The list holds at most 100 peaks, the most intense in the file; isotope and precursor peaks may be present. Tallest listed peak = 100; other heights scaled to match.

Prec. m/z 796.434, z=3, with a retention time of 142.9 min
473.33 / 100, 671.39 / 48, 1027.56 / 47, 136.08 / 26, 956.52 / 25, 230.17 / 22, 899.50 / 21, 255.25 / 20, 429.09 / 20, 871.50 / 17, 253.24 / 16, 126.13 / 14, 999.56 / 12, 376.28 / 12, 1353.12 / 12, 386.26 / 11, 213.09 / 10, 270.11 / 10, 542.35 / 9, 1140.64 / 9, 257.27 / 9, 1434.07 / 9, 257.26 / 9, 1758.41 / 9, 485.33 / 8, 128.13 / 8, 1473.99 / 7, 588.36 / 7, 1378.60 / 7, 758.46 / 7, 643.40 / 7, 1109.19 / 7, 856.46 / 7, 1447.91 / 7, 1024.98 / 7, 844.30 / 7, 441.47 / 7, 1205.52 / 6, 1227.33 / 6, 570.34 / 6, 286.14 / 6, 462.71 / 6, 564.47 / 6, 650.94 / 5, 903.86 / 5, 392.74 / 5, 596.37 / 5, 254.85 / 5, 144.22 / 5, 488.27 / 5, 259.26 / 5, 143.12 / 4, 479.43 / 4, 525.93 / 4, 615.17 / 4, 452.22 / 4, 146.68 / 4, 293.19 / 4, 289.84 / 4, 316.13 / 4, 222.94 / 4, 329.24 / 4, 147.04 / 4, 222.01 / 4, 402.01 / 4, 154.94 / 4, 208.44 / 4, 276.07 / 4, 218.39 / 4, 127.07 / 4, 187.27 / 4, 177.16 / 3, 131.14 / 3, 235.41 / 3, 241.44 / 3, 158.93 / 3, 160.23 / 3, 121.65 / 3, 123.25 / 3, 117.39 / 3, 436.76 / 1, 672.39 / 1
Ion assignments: y1 at 376.28, y2 at 473.33, y3 at 588.36, y5 at 758.46, b1 at 329.24, b2 at 386.26, b3 at 485.33, b4 at 542.35, b5 at 671.39, b7 at 899.50, b8 at 956.52, b9 at 1027.56, b10 at 1140.64, y3-H2O at 570.34, y6-NH3 at 856.46, a5 at 643.40, a7 at 871.50, a9 at 999.56, int(PD) at 213.09, int(PDG) at 270.11, int(VGE) at 286.14, Y immonium at 136.08, cleaved tag at 230.17, tag reporter at 126.13, tag reporter at 128.13, tag reporter at 131.14, b5 isotope at 672.39
Putative IDs:
- [TMT6plex]-VGVGEIDGAIYNPDGIDPK[TMT6plex] (99%)
Modified residues: a TMT 6/10/11-plex tag on the N-terminus and a TMT 6/10/11-plex tag on K19 | Calculated monoisotopic mass: 2386.2786 Da | Matched intensity: 59% | Protein match: Glutamate dehydrogenase (A0A3Q2DEG7) | Residues: 281-299 | Cleavage: one end was not made by the enzyme | Order taken from the database: I6-D7, Y11-D14, G15-I16

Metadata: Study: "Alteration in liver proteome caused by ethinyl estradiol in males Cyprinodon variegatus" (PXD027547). Organism of origin: Cyprinodon variegatus. Experimental condition: run type: fraction series; material: liver; sex: male; TMT mix: 5 ethinyl estradiol 100 ng/L pools and 5 solvent control (DMSO) pools; time: 7 days exposure. The sample was digested using trypsin. The experiment used LTQ Orbitrap Elite as its mass spectrometer.